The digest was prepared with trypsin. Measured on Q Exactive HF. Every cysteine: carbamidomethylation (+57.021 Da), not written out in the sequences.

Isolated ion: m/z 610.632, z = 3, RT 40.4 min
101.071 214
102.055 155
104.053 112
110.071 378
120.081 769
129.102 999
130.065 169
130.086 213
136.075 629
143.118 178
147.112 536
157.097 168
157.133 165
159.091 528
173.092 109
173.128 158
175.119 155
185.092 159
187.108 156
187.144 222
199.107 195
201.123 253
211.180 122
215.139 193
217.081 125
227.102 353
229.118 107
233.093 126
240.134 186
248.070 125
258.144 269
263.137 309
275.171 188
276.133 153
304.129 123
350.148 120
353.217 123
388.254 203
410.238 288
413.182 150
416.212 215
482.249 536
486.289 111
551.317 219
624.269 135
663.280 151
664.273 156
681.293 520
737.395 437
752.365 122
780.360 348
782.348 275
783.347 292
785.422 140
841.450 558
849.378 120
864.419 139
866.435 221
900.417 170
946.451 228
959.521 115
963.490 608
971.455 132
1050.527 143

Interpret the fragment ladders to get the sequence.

Precursor record: m/z 610.632 | charge 3+ | neutral mass 1828.874 Da.

With water plus a proton (19.018) as the starting point, the y ladder from the C-terminus reads:
y1 147.112: +128.094 = K
y2 275.171: +128.059 = Q
y3 388.254: +113.083 = L/I
y4 551.317: +163.063 = Y
y5 737.395: +186.078 = W
y6 866.435: +129.040 = E
y7 963.490: +97.055 = P
y8 1050.527: +87.037 = S
The last y ion falls 779.35 short of MH+, which corresponds to residues not identified by this step

b ladder, starting at 1.007 for a proton, read from the N-terminus:
b(n) 157.097: +156.090 = possibly R, or G + V
b(n) 624.269: +467.172 = residues not identified by this step
b(n) 681.293: +57.024 = G
b(n) 780.360: +99.067 = V

Partial sequence: (156.090 Da)(467.172 Da)GVSPEWYLQK. Leu and Ile weigh the same, so both are written L.

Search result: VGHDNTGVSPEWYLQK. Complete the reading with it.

Gap 156.090 -> VG (156.090)
Gap 467.172 -> HDNT (467.176)
Total: 1828.874 Da calculated, 1828.874 Da from the precursor.

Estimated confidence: high, 99%
Fragment ions: immonium Q 101.071, immonium E 102.055, immonium H 110.071, a2 129.102, y1-NH3 130.086, immonium Y 136.075, y1 147.112, b2 157.097, immonium W 159.091, internal SP 185.092, internal VS 187.108, internal PE-CO 199.107, internal PE 227.102, y2-NH3 258.144, y2 275.171, b6-NH3++ 304.129, internal WY 350.148, y3 388.254, internal PEW 413.182, y7++ 482.249, y4 551.317, b6 624.269, b7-H2O 663.280, b7-NH3 664.273, b7 681.293, y5 737.395, a8 752.365, b8 780.360, b9-H2O 849.378, y6 866.435, y7 963.490, y8 1050.527